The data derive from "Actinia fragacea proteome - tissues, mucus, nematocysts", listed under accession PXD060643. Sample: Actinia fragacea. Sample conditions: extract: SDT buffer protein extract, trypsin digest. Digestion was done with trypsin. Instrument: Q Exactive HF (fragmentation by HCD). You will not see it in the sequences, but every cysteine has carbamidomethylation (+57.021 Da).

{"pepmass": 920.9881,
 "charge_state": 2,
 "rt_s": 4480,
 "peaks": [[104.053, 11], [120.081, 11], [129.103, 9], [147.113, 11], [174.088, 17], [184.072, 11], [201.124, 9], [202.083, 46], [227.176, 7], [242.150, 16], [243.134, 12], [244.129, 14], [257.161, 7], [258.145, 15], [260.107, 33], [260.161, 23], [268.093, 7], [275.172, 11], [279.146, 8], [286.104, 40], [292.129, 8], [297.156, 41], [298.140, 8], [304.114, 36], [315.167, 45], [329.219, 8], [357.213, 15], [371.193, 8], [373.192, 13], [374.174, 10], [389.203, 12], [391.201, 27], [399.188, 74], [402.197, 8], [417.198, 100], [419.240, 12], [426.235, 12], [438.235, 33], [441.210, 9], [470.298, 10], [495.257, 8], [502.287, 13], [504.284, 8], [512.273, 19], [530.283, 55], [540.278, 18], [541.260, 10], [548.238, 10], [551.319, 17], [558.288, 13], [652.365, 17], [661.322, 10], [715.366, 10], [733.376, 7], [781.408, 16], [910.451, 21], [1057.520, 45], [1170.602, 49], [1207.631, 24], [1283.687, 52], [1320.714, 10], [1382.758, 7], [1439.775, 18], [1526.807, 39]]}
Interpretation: NSISGVILFEETLYQK (prob. 99%)
PTMs: none
Monoisotopic mass: 1839.9618 Da
Explained intensity: 51%
Source protein: Fructose-bisphosphate aldolase (LOC116288771, A0A6P8H7K2)
Protein positions: 69-84
Precursor neutral mass: 1839.962 Da
Stretches of unproven order: N1-S2
Peak assignments: 120.081 (Imm-F), 129.103 (y1-H2O), 147.113 (y1), 174.088 (a2), 184.072 (b2-H2O), 201.124 (int. SI), 202.083 (b2), 227.176 (int. IL), 244.129 (int. SGV), 257.161 (y2-H2O), 258.145 (y2-NH3), 275.172 (y2), 292.129 (int. YQ), 297.156 (b3-H2O), 298.140 (b3-NH3), 315.167 (b3), 357.213 (int. ISGV), 402.197 (b4), 438.235 (y3), 441.210 (b5-H2O), 540.278 (b6-H2O), 541.260 (b6-NH3), 551.319 (y4), 558.288 (b6), 652.365 (y5), 781.408 (y6), 910.451 (y7), 1057.520 (y8), 1170.602 (y9), 1283.687 (y10), 1382.758 (y11), 1439.775 (y12), 1526.807 (y13)